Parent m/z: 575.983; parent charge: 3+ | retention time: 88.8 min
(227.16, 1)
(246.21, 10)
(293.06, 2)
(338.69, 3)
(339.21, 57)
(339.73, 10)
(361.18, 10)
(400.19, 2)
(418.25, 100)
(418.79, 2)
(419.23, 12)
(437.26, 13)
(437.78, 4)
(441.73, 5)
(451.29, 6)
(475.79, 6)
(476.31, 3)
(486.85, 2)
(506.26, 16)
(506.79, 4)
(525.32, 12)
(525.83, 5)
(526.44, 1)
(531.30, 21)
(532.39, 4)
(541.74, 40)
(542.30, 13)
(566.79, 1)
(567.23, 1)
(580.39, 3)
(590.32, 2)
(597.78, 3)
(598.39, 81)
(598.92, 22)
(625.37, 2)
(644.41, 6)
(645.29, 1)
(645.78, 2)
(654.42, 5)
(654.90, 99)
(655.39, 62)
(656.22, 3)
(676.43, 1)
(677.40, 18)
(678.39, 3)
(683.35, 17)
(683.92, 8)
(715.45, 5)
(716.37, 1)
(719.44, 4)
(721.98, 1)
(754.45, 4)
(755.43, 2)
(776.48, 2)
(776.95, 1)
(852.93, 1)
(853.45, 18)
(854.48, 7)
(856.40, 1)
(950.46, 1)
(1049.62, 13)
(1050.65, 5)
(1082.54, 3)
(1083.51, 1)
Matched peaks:
246.21,y2
361.18,y3
418.25,y4
531.30,y5
644.41,y6
715.45,y7
719.44,b4
506.26,b6^2+
1082.54,b7
541.74,b7^2+
598.39,b8^2+
654.90,b9^2+
683.35,b10^2+
776.48,b12^2+
532.39,y5 isotope
645.29,y6 isotope
716.37,y7 isotope
1083.51,b7 isotope
Plausible peptides: {"(tmtpro)-TLAEYEALLGDAR": "99%"}
Modifications: a TMTpro tag on the N-terminus | Molecular formula: C70[13C]7H125N17[15N]2O25 | Calculated mass: 1724.9270 Da | Backbone bonds with an ion: 8 of 12 | From protein: O-methyltransferase (KY5_6675, A0A291QJR9) | Location: 301-313 | Protein's organism: Streptomyces formicae | Observed mass: 1724.927 Da | Order taken from the database: T1-E4, Y5-E6

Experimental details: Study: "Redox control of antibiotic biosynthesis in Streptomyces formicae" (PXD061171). Sample: Streptomyces formicae. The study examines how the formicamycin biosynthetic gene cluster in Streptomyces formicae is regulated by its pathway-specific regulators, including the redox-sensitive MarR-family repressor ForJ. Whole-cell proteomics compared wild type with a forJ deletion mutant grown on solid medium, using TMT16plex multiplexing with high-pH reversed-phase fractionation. Experimental condition: material: whole-cell biomass; medium: SFM agar; time: 5 days growth. The protein sample was treated with trypsin for digestion. Recorded with CID fragmentation (instrument: Orbitrap Eclipse). Low-resolution MS/MS; allow 0.5 m/z on fragment masses.